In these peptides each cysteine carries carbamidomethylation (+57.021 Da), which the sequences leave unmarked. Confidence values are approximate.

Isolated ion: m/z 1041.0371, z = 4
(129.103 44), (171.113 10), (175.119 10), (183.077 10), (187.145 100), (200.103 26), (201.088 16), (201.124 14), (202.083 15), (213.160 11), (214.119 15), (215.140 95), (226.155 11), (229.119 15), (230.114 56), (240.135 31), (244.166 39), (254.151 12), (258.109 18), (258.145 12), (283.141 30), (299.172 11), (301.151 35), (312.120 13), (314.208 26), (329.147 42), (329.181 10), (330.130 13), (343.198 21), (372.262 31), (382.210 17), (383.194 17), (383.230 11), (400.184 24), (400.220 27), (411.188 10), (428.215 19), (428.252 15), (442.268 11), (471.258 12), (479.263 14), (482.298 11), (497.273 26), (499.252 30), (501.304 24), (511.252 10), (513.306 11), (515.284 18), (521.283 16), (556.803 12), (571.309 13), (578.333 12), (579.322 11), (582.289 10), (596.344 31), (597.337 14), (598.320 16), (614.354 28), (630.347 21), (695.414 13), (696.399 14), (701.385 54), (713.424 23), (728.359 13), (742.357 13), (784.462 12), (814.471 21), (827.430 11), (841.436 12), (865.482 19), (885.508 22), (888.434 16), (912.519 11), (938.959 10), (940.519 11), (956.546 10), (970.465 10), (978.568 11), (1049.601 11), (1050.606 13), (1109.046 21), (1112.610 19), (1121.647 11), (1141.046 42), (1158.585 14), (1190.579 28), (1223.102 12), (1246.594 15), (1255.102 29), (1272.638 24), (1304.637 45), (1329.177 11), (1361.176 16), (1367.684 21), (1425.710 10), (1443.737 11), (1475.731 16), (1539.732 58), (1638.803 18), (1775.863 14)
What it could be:
  TLVNSVVAQEAVTQIVEVGTM(ox)VTHVGDEN(-nh3)GQAAIAEEKPK: 0.60
  TLVNSVVAQEAVTQIVEVGTM(ox)VTHVGDENGQ(-nh3)AAIAEEKPK: 0.10
The site of the modification is ambiguous.
Measured neutral mass: 4160.119 Da
Fragment matches for the leading candidate: 129.10 is y1-H2O; 171.11 is int(VA); 183.08 is int(EA-H2O); 187.15 is a2; 200.10 is int(AQ); 201.09 is int(EA); 201.12 is int(VT); 202.08 is int(NS); 213.16 is int(LV); 214.12 is int(VN); 215.14 is b2; 226.16 is y2-H2O; 229.12 is int(VE); 230.11 is int(TQ); 240.14 is int(EK-H2O); 244.17 is y2; 258.11 is int(QE); 258.15 is int(EK); 283.14 is int(VNS-H2O); 299.17 is int(VAQ); 301.15 is int(VNS); 312.12 is int(AEE-H2O); 314.21 is b3; 329.15 is int(AQE); 329.18 is int(VTQ); 330.13 is int(AEE); 343.20 is int(TQI); 372.26 is y3; 400.18 is int(AQEA); 400.22 is int(VNSV); 428.22 is int(VAQE); 428.25 is b4; 442.27 is int(VTQI); 497.27 is b5-H2O; 501.30 is y4; 515.28 is b5; 596.34 is b6-H2O; 614.35 is b6; 630.35 is y5; 695.41 is b7-H2O; 696.40 is b7-NH3; 701.39 is y6; 713.42 is b7; 784.46 is b8; 814.47 is y7; 885.51 is y8; 888.43 is y17^2; 912.52 is b9; 938.96 is y18^2; 956.55 is y9; 1109.05 is y22-CH4SO^2; 1141.05 is y22^2; 1158.59 is y23-CH4SO^2; 1190.58 is y23^2; 1223.10 is y24-CH4SO^2; 1246.59 is y24-NH3^2; 1255.10 is y24^2; 1272.64 is y25-CH4SO^2; 1304.64 is y25^2; 1329.18 is y26-CH4SO^2; 1361.18 is y26^2; 1367.68 is y13; 1443.74 is y28-CH4SO^2; 1475.73 is y28^2; 1539.73 is y15; 1638.80 is y16; 1775.86 is y17

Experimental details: Enzyme used for proteolysis: trypsin. Precursors were fragmented using HCD; instrument: Orbitrap Fusion Lumos.